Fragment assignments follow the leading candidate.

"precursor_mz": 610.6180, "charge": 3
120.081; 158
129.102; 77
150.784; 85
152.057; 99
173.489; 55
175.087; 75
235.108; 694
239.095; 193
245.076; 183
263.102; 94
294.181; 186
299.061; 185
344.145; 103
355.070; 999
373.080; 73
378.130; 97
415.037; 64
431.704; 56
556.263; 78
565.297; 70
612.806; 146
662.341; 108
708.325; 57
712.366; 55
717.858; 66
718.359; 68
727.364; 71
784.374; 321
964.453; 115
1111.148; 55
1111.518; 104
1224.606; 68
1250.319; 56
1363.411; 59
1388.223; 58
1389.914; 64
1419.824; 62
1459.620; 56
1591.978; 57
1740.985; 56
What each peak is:
294.181 → y2
565.297 → y5
712.366 → y6
964.453 → y8
1111.518 → y9
556.263 → y9^2
1224.606 → y10
612.806 → y10^2
662.341 → y11^2
784.374 → y13^2
263.102 → b2
378.130 → b3
129.102 → y1-H2O
717.858 → y12-H2O^2
235.108 → a2
245.076 → internal DE
344.145 → internal DEV
120.081 → imm F
718.359 → y12-H2O^2 13C
Call: DFDEVLFDHFAAEFK 99%
Mods: none; Chemical formula: C87H116N18O26; Monoisotopic mass: 1828.8308 Da; Mass error: +0.7 ppm; Explained intensity: 52%; Protein: Uncharacterized protein (CHLRE_16g677000v5, A0A2K3CVB0); Residues: 207-221; Neutral mass: 1828.832 Da

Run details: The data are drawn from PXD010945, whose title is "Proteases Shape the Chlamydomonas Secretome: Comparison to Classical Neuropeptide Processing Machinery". Species of origin: Chlamydomonas reinhardtii. Recorded for this sample: material: soluble secretome of mating gametes; extract: SDS-PAGE gel slice, tryptic digest. The proteins underwent trypsin digestion. Source instrument: Orbitrap Fusion.